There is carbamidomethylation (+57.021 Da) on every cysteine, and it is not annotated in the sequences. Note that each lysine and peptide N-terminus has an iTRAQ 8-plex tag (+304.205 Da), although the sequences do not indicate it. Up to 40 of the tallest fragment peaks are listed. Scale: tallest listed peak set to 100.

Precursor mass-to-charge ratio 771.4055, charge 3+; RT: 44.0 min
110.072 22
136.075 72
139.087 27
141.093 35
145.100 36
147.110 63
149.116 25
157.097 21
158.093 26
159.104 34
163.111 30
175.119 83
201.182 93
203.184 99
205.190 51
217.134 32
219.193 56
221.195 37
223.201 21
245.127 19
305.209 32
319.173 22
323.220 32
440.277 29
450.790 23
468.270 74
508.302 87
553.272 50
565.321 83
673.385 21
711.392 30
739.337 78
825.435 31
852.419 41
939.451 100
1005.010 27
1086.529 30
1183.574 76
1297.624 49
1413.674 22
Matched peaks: 136.075 [Imm-Y], 158.093 [y1-NH3], 175.119 [y1], 245.127 [y2-NH3], 319.173 [y3], 440.277 [a1], 450.790 [b2²⁺], 468.270 [b1], 508.302 [b3²⁺], 553.272 [y5], 565.321 [b4²⁺], 739.337 [y7], 852.419 [y8], 939.451 [y9], 1086.529 [y10], 1183.574 [y11], 1297.624 [y12]
Peptide call: YKDNPFSLGESFGSR (firm, 99%)
Elemental formula: C90[13C]14H158N26[15N]2O31 | Mass error: -4.8 ppm | Intensity explained: 52% | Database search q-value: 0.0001 | Precursor neutral mass: 2311.195 Da | Stretches of unproven order: G9-E10, S11-F12, G13-S14

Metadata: This one is from Capra hircus. Conditions of this sample: strain: Anhui white goat; material: ovary; itraq mix: prepubertal and pubertal ovaries. Protease: trypsin. What were the spectra measured on? Q Exactive HF.